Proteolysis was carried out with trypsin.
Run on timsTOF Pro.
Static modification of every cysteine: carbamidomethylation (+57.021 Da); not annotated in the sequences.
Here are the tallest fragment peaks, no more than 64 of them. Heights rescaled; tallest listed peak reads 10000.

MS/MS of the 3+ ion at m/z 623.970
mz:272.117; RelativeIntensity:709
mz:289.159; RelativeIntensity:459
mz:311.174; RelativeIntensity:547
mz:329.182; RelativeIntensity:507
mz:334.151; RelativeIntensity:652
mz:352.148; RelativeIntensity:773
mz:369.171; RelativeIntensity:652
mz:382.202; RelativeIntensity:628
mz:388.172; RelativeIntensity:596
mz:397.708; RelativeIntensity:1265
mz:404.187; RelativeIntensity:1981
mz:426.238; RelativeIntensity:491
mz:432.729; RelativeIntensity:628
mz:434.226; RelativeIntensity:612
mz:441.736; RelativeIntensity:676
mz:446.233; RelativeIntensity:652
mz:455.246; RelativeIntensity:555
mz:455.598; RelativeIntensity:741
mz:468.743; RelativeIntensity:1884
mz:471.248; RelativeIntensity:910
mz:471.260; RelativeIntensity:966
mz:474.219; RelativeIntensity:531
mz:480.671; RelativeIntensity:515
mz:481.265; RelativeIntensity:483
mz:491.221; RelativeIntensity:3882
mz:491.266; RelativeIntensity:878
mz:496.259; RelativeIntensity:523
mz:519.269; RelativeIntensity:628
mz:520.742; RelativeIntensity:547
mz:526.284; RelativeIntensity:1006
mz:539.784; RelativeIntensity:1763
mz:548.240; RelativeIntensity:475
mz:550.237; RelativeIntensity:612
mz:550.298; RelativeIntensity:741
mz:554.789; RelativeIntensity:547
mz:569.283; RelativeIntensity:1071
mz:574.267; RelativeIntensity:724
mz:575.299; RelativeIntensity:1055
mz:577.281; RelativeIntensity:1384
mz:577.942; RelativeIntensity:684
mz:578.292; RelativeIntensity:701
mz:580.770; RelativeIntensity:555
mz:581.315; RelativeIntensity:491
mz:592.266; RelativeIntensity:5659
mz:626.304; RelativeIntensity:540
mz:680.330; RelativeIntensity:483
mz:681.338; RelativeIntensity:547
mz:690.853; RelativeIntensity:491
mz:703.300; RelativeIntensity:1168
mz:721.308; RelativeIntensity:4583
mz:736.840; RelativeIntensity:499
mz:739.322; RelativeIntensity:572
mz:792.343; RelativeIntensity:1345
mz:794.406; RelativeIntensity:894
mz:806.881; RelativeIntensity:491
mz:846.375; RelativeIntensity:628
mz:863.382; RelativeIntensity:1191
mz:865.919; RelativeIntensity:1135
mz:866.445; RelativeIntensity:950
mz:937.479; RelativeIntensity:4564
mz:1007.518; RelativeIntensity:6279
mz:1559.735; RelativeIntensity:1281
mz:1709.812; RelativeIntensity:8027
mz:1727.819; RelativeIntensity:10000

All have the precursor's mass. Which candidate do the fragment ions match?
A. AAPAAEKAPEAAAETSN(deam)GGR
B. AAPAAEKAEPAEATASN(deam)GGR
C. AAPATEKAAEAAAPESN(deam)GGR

Candidate A, AAPAAEKAPEAAAETSN(deam)GGR. Count of matched b and y ions: 17 for A, 12 for B and 6 for C.

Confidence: 98%
Ions assigned: 289.159: y3, 404.187: y4, 491.221: y5, 592.266: y6, 721.308: y7, 792.343: y8, 863.382: y9, 580.770: y12(2+), 680.330: y14(2+), 1559.735: y16, 1727.819: y18, 311.174: b4, 382.202: b5, 468.743: b10(2+), 1007.518: b11, 539.784: b12(2+), 575.299: b13(2+), 574.267: y6-H2O, 703.300: y7-H2O, 352.148: y7-H2O(2+), 846.375: y9-NH3, 806.881: y17-H2O(2+), 1709.812: y18-H2O, 681.338: b15-H2O(2+), 329.182: AEK internal